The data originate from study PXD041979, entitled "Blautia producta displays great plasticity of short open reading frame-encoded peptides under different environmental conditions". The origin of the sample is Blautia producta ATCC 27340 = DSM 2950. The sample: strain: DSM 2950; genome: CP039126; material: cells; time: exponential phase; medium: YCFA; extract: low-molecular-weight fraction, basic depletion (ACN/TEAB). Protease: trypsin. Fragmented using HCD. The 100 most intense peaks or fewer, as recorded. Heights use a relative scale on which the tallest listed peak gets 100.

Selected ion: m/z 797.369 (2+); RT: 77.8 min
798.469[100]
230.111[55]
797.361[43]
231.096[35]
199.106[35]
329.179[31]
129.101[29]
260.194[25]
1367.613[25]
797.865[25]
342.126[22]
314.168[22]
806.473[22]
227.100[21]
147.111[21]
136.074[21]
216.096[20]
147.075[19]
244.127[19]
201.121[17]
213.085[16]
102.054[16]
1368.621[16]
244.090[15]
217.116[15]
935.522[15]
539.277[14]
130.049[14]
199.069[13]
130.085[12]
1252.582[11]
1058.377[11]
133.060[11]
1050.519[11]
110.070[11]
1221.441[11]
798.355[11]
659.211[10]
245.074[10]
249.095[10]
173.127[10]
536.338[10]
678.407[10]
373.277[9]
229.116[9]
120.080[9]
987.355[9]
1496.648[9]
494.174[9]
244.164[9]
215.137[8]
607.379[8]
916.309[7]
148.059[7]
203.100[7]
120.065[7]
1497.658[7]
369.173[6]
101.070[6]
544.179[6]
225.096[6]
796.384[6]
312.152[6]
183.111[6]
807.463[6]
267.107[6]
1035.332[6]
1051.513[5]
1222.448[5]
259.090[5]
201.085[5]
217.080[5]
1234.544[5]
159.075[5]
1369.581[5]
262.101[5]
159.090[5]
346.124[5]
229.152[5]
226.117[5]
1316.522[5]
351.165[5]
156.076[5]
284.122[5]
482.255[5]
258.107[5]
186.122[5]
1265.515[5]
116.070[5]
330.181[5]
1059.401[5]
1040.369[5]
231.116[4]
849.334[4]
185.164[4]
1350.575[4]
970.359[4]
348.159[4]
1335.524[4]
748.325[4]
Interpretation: PEDSDDEGAAAYILK (0.99)
Calculated monoisotopic mass: 1592.7206 Da | Share of listed intensity explained: 41% | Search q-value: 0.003 | Source protein: DUF1292 domain-containing protein (GXM18_20590, A0ABX6JC28) | Species: Blautia producta | Residues the ladder does not order: S4-D5, G8-A9
Marked peaks: imm E at 102.05; y1-H2O at 129.10; y1-NH3 at 130.09; imm Y at 136.07; y1 at 147.11; a2 at 199.11; b2 at 227.10; internal-EGA at 258.11; y2 at 260.19; b3 at 342.13; y3 at 373.28; y4 at 536.34; b5 at 544.18; y5 at 607.38; b6 at 659.21; y6 at 678.41; parent²⁺ at 797.36; parent²⁺ 13C at 797.87; y8 at 806.47; b9 at 916.31; y9 at 935.52; b10 at 987.36; b11-H2O at 1040.37; y10 at 1050.52; y10 13C at 1051.51; b11 at 1058.38; b12 at 1221.44; b12 13C at 1222.45; y12 at 1252.58; b13-H2O at 1316.52; y13-NH3 at 1350.58; y13 at 1367.61; y13 13C at 1368.62; y14 at 1496.65; y14 13C at 1497.66